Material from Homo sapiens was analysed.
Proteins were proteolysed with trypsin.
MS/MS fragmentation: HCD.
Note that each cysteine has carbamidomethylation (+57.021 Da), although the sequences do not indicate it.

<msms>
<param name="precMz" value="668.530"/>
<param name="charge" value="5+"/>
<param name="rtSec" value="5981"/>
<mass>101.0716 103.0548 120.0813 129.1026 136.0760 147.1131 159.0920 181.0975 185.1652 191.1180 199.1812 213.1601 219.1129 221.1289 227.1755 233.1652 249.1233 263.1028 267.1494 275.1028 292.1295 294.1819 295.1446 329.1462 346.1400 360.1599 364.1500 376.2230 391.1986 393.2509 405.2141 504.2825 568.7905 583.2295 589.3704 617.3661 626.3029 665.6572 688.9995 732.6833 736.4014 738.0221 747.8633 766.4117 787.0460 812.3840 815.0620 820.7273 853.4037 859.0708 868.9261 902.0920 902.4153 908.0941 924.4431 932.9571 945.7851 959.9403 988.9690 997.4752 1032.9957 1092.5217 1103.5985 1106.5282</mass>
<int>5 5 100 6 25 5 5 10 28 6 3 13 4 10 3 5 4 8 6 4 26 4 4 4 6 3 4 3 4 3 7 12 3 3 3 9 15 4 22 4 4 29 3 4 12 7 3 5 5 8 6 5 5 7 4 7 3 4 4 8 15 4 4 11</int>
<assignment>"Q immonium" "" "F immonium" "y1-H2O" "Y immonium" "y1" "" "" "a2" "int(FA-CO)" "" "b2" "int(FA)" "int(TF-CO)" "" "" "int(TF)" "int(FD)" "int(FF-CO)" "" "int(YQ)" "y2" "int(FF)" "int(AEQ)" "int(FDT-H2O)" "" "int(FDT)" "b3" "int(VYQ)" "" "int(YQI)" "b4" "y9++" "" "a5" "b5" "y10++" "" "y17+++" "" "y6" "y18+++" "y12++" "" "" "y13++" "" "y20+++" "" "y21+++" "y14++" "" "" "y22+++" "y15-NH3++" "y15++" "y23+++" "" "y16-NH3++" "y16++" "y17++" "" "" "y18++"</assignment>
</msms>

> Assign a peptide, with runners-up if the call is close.
LVYQIFDTFFAEQIEKDDREDKENAFK
Assignment confidence: 0.99
Other candidates: n/a

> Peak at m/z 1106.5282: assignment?
For m/z 1106.5282, the assignment is y18++: the last 18 residues (FAEQIEKDDREDKENAFK), charge 2+.

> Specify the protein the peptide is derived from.
DNA (cytosine-5)-methyltransferase 1 (DNMT1, P26358), residues 623 to 649.

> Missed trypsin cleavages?
3 missed: after K16, R19 and K22.

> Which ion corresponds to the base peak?
m/z: 120.0813 | Ion: F immonium | Description: the immonium ion of phenylalanine